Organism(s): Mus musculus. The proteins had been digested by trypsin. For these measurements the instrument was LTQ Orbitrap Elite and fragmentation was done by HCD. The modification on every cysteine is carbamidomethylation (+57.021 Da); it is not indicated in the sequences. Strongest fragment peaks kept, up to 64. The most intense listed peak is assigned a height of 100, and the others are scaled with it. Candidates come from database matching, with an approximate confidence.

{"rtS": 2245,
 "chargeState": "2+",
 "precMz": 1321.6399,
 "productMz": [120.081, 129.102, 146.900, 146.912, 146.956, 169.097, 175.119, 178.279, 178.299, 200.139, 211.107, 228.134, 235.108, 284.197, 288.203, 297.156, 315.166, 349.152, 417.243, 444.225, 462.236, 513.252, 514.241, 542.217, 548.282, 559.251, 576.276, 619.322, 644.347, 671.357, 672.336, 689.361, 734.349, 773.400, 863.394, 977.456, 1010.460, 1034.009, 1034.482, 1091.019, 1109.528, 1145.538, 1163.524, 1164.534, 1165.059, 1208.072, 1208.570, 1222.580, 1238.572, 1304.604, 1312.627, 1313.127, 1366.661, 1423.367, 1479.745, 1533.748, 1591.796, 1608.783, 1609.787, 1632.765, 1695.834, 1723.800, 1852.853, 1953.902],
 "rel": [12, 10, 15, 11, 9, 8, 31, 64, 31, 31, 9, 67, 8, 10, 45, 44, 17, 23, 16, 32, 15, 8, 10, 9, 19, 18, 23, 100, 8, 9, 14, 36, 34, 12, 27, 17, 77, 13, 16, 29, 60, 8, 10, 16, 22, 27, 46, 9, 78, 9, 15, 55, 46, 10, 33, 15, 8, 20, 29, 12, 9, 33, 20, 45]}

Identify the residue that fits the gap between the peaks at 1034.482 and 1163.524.
Delta = 129.042; match: glutamate (E) (residue mass 129.043).

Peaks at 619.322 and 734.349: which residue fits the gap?
With a residue mass of 115.027, aspartate (D) matches the gap of 115.027.

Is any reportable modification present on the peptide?
Modifications to report: none.

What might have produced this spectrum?
* NLSFNITEDELKEVFEDAMEIR	0.99

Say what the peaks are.
* 120.081 = imm. F
* 175.119 = y1
* 200.139 = a2
* 211.107 = b2-NH3
* 228.134 = b2
* 235.108 = SF internal
* 288.203 = y2
* 297.156 = b3-H2O
* 315.166 = b3
* 349.152 = SFN internal
* 417.243 = y3
* 444.225 = b4-H2O
* 462.236 = b4
* 548.282 = y4
* 559.251 = b5-NH3
* 576.276 = b5
* 619.322 = y5
* 671.357 = b6-H2O
* 672.336 = b6-NH3
* 689.361 = b6
* 734.349 = y6
* 863.394 = y7
* 977.456 = y16++
* 1010.460 = y8
* 1034.009 = y17++
* 1034.482 = b9
* 1091.019 = y18++
* 1109.528 = y9
* 1163.524 = b10
* 1208.072 = y20++
* 1208.570 = y20++ M+1
* 1238.572 = y10
* 1312.627 = parent-H2O++
* 1313.127 = parent-NH3++
* 1366.661 = y11
* 1479.745 = y12
* 1533.748 = b13
* 1608.783 = y13
* 1609.787 = y13 M+1
* 1723.800 = y14
* 1852.853 = y15
* 1953.902 = y16

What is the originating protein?
Nucleolin (Ncl, P09405), residues 401 to 422.

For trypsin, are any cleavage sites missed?
Count: 1. Location: after K12.

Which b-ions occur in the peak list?
b2, b3, b4, b5, b6, b9, b10 and b13.

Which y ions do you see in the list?
y1, y2, y3, y4, y5, y6, y7, y8, y9, y10, y11, y12, y13, y14, y15, y16, y17, y18 and y20.